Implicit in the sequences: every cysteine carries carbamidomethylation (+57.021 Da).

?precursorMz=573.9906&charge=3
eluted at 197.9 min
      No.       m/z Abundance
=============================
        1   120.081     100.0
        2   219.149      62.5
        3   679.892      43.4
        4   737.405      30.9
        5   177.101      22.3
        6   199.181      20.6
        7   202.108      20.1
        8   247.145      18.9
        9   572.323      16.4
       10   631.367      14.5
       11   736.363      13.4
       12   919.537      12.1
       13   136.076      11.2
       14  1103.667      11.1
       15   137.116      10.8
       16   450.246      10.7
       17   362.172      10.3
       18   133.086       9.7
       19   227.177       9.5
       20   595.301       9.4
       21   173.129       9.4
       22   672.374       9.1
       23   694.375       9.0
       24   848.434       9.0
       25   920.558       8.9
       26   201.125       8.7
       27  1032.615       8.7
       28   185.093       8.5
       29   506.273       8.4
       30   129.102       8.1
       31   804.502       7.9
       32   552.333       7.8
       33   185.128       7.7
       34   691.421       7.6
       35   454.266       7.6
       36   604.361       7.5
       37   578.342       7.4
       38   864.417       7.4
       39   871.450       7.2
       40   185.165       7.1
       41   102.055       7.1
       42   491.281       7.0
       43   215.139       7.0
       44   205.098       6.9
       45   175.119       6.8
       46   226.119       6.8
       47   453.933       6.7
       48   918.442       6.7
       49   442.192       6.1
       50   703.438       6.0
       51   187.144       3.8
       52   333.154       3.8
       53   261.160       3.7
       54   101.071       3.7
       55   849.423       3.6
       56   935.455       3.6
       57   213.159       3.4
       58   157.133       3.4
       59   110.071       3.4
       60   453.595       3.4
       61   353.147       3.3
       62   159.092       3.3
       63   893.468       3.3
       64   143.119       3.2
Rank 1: FVDPSAALDLLKGAFR, high
Modified residues: none
Chemical formula: C80H126N20O22
Monoisotopic mass: 1718.9356 Da
From protein: Ubiquitin carboxyl-terminal hydrolase 28 (USP28, Q96RU2)
Residues: 232-247
Protein's organism: Homo sapiens
Neutral mass: 1718.950 Da
Order taken from the database: F1-V2, S5-A6, G13-F15
Peak labels: 120.081: imm(F); 157.133: internal-AL-CO; 175.119: y1; 185.093: internal-PS; 185.128: internal-AL; 199.181: internal-LL-CO; 219.149: a2; 227.177: internal-LL; 247.145: b2; 362.172: b3; 450.246: y4; 453.595: y13³⁺; 552.333: y10²⁺; 578.342: y5; 631.367: y12²⁺; 679.892: y13²⁺; 691.421: y6; 737.405: y14²⁺; 804.502: y7; 919.537: y8; 1032.615: y9; 1103.667: y10

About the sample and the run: Organism(s): Homo sapiens. Sample details: material: prostate tissue, FFPE radical prostatectomy; extract: whole cell protein extract, FASP digest; method: super-SILAC spike-in, SAX fractionation, Q Exactive. The proteins were cleaved with trypsin. The technique used to fragment the peptides was HCD.